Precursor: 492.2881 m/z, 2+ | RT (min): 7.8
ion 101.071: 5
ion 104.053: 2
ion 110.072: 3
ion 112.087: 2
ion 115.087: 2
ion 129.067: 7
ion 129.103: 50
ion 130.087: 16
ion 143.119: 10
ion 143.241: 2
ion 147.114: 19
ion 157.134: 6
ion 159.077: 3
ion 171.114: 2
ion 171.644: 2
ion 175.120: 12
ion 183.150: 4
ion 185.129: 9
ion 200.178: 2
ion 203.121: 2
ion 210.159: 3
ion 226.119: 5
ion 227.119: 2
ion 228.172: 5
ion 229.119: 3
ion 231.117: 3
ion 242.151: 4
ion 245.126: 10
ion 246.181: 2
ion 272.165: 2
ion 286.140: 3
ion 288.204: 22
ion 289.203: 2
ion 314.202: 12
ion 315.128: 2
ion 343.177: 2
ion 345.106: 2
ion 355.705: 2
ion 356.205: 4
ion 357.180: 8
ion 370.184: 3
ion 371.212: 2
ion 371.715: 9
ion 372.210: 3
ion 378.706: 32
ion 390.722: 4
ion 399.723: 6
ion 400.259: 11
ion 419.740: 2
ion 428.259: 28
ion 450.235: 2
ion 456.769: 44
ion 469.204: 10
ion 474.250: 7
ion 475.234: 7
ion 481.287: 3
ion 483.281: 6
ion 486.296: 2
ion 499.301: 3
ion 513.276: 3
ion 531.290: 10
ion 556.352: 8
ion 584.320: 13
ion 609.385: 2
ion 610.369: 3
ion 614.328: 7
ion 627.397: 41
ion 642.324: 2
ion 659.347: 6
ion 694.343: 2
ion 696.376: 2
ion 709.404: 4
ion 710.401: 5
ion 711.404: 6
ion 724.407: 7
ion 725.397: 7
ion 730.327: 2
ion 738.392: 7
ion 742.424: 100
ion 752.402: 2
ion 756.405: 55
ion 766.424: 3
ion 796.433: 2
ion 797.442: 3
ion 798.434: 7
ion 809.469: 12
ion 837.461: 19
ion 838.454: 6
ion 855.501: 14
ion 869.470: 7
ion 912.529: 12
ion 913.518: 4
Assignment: AGIDARPGVK (very high)
Modified residues: none; Formula: C42H74N14O13; Theoretical neutral mass: 982.5560 Da; Precursor error: +5.8 ppm; Explained intensity: 60%; Order not shown by the fragments: P7-G8
Fragment ions:
ion	m/z
y7	742.424
y1-18	129.103
y9^2	456.769
y6	627.397
y8^2	428.259
y1	147.114
b9	837.461
y1-17	130.087
y8	855.501
b6	584.320
y9	912.529
a9	809.469
y6^2	314.202
y4	400.259
internal GI-28	143.119
y7^2	371.715
b4	357.180
y5	556.352
b2	129.067
y7-17	725.397
b8	738.392
y7-18	724.407
p-18^2	483.281
a2	101.071
a8	710.401
y2-18	228.172
b3	242.151
internal ID	229.119
y6-17	610.369
internal GID	286.140
internal DAR	343.177
y8-17^2	419.740
imm R-17	112.087
y2	246.181
internal GI	171.114

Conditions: Conditions of this sample: material: cells; genotype: wild type; treatment: electron donor: ethanol; dose: 20 mM; medium: sulfate basal medium with cobalt and vitamin B12; time: mid-exponential phase. Digestion protease: trypsin. Mass spectrometer Orbitrap Exploris 480, fragmentation HCD.